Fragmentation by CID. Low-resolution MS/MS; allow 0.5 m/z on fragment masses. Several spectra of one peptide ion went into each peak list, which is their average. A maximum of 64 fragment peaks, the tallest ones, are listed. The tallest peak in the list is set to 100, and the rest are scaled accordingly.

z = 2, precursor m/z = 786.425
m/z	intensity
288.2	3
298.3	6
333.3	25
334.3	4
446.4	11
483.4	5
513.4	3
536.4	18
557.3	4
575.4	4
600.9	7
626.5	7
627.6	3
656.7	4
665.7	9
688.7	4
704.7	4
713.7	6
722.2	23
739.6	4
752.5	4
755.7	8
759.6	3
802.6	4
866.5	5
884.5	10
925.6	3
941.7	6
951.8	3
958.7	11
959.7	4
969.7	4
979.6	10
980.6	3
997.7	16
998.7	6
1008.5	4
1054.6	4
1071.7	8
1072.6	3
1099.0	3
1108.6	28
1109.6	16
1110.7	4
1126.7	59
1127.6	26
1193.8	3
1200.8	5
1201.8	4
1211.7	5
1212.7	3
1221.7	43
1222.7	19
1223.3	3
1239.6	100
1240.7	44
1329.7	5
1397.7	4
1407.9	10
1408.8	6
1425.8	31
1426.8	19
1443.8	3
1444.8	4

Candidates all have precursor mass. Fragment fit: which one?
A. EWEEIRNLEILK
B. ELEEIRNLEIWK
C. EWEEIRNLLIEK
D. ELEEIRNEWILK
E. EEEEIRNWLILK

Candidate B: ELEEIRNLEIWK.

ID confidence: 99%
Assigned peaks:
y2: 333.3
y3: 446.4
b4-H2O: 483.4
y8²⁺: 536.4
y4: 575.4
y9²⁺: 600.9
y10²⁺: 665.7
y11²⁺: 722.2
b6-H2O: 752.5
y6: 802.6
b7-H2O: 866.5
b7: 884.5
y7-NH3: 941.7
y7: 958.7
y7+i: 959.7
a8: 969.7
b8-H2O: 979.6
b8: 997.7
b8+i: 998.7
y8: 1071.7
y8+i: 1072.6
b9-H2O: 1108.6
b9: 1126.7
b9+i: 1127.6
y9: 1200.8
y9+i: 1201.8
b10-H2O: 1221.7
b10: 1239.6
b10+i: 1240.7
b11-H2O: 1407.9
b11: 1425.8
b11+i: 1426.8